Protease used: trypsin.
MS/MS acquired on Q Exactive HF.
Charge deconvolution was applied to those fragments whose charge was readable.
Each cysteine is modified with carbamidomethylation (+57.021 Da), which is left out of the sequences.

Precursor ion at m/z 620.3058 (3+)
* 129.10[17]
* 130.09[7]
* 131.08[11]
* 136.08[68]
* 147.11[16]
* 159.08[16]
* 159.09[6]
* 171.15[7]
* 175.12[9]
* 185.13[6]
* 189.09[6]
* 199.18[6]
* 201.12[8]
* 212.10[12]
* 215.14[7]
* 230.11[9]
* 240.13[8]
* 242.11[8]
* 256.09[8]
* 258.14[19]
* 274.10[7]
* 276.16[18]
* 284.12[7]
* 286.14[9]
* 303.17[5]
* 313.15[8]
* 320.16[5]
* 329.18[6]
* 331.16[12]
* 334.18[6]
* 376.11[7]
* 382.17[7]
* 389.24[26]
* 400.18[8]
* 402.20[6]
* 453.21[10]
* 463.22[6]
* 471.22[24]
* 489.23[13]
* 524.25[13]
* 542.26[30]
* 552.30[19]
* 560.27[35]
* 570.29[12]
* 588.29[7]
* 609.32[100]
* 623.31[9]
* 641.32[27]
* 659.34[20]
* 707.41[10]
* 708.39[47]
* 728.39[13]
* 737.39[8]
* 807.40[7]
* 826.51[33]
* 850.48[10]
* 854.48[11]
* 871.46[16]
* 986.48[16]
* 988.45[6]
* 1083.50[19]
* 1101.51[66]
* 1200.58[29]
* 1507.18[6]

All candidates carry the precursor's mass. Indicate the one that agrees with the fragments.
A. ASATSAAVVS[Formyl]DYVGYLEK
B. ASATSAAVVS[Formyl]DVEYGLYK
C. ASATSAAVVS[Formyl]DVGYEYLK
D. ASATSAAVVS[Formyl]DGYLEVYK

Choice A, ASATSAAVVS[Formyl]DYVGYLEK.

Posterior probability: 90%
Fragment annotation: 129.10 = y1-H2O; 130.09 = y1-NH3; 131.08 = a2; 136.08 = Imm-Y; 147.11 = y1; 159.08 = b2; 189.09 = internal TS; 212.10 = b3-H2O; 230.11 = b3; 258.14 = y2-H2O; 276.16 = y2; 303.17 = a4; 313.15 = b4-H2O; 320.16 = internal YVG; 329.18 = internal SAAV; 331.16 = b4; 334.18 = internal GYL; 389.24 = y3; 400.18 = b5-H2O; 463.22 = internal GYLE; 471.22 = b6-H2O; 489.23 = b6; 542.26 = b7-H2O; 552.30 = y4; 560.27 = b7; 609.32 = y5; 641.32 = b8-H2O; 659.34 = b8; 708.39 = y6; 986.48 = y8; 988.45 = b11; 1083.50 = y9-H2O; 1101.51 = y9; 1200.58 = y10